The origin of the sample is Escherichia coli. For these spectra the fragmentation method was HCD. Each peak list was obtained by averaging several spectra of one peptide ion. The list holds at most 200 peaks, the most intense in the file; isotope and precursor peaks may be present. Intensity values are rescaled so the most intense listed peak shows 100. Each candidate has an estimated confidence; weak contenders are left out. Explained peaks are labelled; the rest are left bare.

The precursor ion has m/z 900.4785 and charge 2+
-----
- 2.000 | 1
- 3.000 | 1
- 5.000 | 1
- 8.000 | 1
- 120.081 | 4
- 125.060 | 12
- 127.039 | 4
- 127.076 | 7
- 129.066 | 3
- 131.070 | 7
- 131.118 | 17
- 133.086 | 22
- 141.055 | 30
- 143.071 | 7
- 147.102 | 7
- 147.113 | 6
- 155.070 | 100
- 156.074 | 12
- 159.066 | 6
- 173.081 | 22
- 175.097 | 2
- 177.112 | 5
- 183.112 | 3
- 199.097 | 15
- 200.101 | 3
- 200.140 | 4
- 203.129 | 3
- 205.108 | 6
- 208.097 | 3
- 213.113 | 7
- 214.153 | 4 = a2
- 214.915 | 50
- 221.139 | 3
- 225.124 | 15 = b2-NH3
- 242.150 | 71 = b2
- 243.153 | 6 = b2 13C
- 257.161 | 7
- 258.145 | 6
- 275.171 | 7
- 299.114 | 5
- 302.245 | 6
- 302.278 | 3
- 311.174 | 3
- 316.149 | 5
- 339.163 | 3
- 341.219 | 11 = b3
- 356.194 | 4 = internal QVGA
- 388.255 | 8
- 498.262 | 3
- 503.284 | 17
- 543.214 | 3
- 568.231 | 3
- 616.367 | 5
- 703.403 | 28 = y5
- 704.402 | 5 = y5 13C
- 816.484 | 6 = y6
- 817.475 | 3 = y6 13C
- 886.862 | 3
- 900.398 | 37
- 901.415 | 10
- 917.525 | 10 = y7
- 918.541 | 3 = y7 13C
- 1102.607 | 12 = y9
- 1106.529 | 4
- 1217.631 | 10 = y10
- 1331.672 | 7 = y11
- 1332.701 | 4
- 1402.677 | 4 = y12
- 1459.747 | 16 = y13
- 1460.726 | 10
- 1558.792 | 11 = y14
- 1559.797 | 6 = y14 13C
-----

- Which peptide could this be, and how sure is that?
  IQVGANDGQTITIDLK[GG]
Reliability: secure

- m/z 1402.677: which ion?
  That's y12 at m/z 1402.677, in other words the last 12 residues (ANDGQTITIDLK), charge 1+.

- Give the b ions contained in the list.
  b2 and b3.